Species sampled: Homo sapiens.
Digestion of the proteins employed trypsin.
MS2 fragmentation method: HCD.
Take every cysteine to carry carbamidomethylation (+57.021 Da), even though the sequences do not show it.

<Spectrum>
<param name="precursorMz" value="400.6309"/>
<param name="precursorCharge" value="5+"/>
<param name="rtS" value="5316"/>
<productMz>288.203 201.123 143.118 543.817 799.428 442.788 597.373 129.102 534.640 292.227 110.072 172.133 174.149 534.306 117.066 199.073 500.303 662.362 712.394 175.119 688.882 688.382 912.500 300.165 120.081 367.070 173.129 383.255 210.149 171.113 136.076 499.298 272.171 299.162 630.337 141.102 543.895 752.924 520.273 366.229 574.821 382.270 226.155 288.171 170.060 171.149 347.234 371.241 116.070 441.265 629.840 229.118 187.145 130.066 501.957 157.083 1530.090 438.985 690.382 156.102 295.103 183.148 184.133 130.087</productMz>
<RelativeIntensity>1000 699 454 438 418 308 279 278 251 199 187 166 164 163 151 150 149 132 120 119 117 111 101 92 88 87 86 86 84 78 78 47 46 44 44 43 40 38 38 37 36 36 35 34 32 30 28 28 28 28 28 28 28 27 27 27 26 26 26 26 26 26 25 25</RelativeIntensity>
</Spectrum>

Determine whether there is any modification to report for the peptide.
No.

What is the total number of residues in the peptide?
It contains 17 residues.

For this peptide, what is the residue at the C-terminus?
Arginine, written R.

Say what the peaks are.
175.119 [y1 +R], 272.171 [y2 +P], 371.241 [y3 +V], 499.298 [y4 +Q], 662.362 [y5 +Y], 799.428 [y6 +H], 912.500 [y7 +I], 574.821 [y9^2 +HV], 688.382 [y11^2 +VQ], 501.957 [y12^3 +K], 534.306 [y13^3 +P], 171.113 [b2 +GL], 630.337 [y10-17^2], 143.118 [a2], 110.072 [imm. H], 136.076 [imm. Y], 534.640 [y13^3+i], 688.882 [y11^2+i]

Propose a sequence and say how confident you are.
- GLDIPKVQHVIHYQVPR 99%